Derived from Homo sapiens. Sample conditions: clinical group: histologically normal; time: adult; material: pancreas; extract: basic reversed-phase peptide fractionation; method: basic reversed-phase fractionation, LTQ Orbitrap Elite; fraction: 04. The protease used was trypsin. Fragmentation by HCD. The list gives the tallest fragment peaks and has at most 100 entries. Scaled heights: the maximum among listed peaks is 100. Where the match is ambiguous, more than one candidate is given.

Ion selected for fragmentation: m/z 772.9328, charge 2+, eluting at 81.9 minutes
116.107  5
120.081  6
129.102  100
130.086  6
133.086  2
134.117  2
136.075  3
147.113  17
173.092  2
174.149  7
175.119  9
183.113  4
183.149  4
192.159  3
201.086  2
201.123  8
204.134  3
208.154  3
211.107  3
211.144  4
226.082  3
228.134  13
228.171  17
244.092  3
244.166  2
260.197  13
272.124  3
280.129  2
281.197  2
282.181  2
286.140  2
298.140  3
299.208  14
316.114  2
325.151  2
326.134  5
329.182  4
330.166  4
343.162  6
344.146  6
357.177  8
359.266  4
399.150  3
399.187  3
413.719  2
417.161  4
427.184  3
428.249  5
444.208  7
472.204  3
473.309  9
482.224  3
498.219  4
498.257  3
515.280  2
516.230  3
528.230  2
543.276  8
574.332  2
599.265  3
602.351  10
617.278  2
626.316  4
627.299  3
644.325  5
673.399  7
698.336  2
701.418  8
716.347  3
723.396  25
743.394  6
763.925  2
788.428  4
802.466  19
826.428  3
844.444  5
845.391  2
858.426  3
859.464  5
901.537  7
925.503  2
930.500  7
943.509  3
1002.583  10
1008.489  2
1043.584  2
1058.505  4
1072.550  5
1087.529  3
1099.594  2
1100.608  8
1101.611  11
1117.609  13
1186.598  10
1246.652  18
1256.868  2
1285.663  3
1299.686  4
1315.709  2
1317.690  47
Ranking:
  VKAEDTVTVENVLK - secure, 99%
Chemical formula: C67H117N17O24 | Mass error: +3.4 ppm | Matched intensity: 70% | Protein's organism: Homo sapiens | Order taken from the database: none
Annotation:
147.113  y1
260.197  y2
359.266  y3
473.309  y4
602.351  y5
701.418  y6
802.466  y7
901.537  y8
1002.583  y9
1117.609  y10
1246.652  y11
1317.690  y12
723.396  y13++
228.171  b2
299.208  b3
428.249  b4
543.276  b5
644.325  b6
743.394  b7
844.444  b8
943.509  b9
1072.550  b10
1186.598  b11
1285.663  b12
129.102  y1-H2O
130.086  y1-NH3
1099.594  y10-H2O
1299.686  y12-H2O
211.144  b2-NH3
281.197  b3-H2O
282.181  b3-NH3
626.316  b6-H2O
627.299  b6-NH3
826.428  b8-H2O
413.719  b8-H2O++
925.503  b9-H2O
515.280  a5
763.925  precursor-H2O++
173.092  internal AE-CO
183.113  internal TV-H2O
201.086  internal AE
201.123  internal TV
226.082  internal EN-H2O
244.092  internal EN
316.114  internal AED
325.151  internal VEN-H2O
329.182  internal KAE
330.166  internal TVE
343.162  internal VEN
417.161  internal AEDT
444.208  internal KAED